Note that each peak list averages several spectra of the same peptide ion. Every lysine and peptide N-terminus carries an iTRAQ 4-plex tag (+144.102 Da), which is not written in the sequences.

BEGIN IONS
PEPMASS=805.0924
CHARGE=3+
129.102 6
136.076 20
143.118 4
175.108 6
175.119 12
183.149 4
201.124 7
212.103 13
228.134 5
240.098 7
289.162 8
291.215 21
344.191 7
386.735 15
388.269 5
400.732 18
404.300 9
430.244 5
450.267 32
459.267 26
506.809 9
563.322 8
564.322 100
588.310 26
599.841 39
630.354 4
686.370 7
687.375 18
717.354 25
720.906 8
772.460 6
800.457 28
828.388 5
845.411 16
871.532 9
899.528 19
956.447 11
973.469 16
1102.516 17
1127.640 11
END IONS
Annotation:
| m/z | ion |
|---|---|
| 175.119 | y(1) |
| 228.134 | internal-IN |
| 289.162 | y(2) |
| 344.191 | b(5) 2+ |
| 400.732 | b(6) 2+ |
| 450.267 | b(7) 2+ |
| 459.267 | y(4) |
| 506.809 | b(8) 2+ |
| 564.322 | b(9) 2+ |
| 588.310 | y(5) |
| 599.841 | b(10) 2+ |
| 630.354 | b(4) |
| 687.375 | b(5) |
| 717.354 | y(6) |
| 720.906 | b(12) 2+ |
| 772.460 | a(6) |
| 800.457 | b(6) |
| 828.388 | y(7)-NH3 |
| 845.411 | y(7) |
| 871.532 | a(7) |
| 899.528 | b(7) |
| 956.447 | y(8)-NH3 |
| 973.469 | y(8) |
| 1102.516 | y(9) |
| 1127.640 | b(9) |
Call: RTPMGIVLDALEQQEEGINR
ID confidence: very strong
Alternative assignments: none found
Elemental formula: C99[13C]3H173N30[15N]O34S | Calculated monoisotopic mass: 2412.2553 Da | Intensity explained: 78% | Stretches of unproven order: R1-M4, G17-I18

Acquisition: The specimen is from Plasmodium falciparum. Fragmentation: HCD.